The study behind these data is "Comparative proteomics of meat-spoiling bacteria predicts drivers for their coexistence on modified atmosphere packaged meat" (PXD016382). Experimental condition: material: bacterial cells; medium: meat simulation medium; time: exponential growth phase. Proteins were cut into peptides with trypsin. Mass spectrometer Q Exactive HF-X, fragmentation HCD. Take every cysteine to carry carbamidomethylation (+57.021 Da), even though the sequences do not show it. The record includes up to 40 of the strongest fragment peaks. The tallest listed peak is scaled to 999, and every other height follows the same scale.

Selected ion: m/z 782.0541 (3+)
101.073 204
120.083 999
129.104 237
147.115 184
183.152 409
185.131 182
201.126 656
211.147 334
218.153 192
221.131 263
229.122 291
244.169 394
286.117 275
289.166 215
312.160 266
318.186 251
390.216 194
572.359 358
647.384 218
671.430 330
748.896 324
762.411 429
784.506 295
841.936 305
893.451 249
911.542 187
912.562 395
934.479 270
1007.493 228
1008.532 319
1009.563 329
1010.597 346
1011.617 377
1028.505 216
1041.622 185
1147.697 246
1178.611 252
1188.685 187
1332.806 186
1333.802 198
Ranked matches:
* LSNDGFSVAIADFNMDTASAVAK: 90%
Modified residues: none
Elemental formula: C101H158N26O36S
Bonds covered: 7 of 22
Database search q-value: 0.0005
Protein's organism: Carnobacterium divergens
Neutral mass: 2343.140 Da
Order not fixed by the main ion series: L1-S2, N3-F13, T17-V21
Ion assignments:
ion	m/z
y1	147.115
y2	218.153
y7	647.384
y8	762.411
y9	893.451
y10	1007.493
b2	201.126
y1-H2O	129.104
imm. F	120.083